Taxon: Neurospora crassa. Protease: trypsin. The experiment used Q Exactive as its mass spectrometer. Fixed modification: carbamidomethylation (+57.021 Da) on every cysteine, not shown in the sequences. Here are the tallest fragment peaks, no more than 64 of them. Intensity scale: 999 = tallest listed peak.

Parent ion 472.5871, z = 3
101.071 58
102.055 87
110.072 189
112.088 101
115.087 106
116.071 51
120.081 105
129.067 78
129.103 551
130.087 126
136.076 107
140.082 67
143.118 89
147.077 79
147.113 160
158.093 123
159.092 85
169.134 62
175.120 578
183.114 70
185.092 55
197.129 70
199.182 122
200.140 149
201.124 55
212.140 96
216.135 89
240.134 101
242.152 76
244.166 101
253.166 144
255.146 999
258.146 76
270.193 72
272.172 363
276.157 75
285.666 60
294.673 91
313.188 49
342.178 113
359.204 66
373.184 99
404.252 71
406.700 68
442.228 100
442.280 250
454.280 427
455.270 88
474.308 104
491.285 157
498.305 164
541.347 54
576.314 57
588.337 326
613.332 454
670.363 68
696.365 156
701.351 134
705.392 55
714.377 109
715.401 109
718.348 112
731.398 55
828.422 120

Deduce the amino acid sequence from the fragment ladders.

Precursor at m/z 472.5871 and 3+, hence neutral mass 1414.739 Da.

Take water plus a proton (19.018) as the start and read the y series from the C-terminus:
y1 147.113: +128.095 = K
y2 276.157: +129.044 = E
y3 404.252: +128.095 = K
y4 491.285: +87.033 = S
y5 588.337: +97.052 = P
Between the last y ion and the whole peptide (MH+): 827.41 = a gap, not read here

The b ladder begins at 1.007 (a proton) and is read from the N-terminus:
b2 270.193: +269.186 = a mass that would fit L/I + R
b4 498.305: +228.112 = a mass that would fit D + L/I, or E + V, or M + P
b5 613.332: +115.027 = D
b6 714.377: +101.045 = T
b7 828.422: +114.045 = N

Result: {269.186}{228.112}DTNPSKEK, incomplete where a mass is shown.

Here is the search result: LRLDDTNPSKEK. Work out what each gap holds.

- LR: calculated 269.185, observed 269.186
- LD: calculated 228.111, observed 228.112
Peptide mass: 1414.742 Da (calculated).

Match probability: 99%
Peak labels:
- y1 +K, 147.113
- y2 +E, 276.157
- y3 +K, 404.252
- y4 +S, 491.285
- y5 +P, 588.337
- y5++, 294.673
- b2 +LR, 270.193
- b4 +LD, 498.305
- b5 +D, 613.332
- b6 +T, 714.377
- b7 +N, 828.422
- y1-H2O, 129.103
- y1-NH3, 130.087
- y2-H2O, 258.146
- y5-H2O++, 285.666
- b2-NH3, 253.166
- b6-H2O, 696.365
- internal PSK, 313.188
- internal PSKE, 442.228
- imm(E), 102.055
- imm(R-NH3), 112.088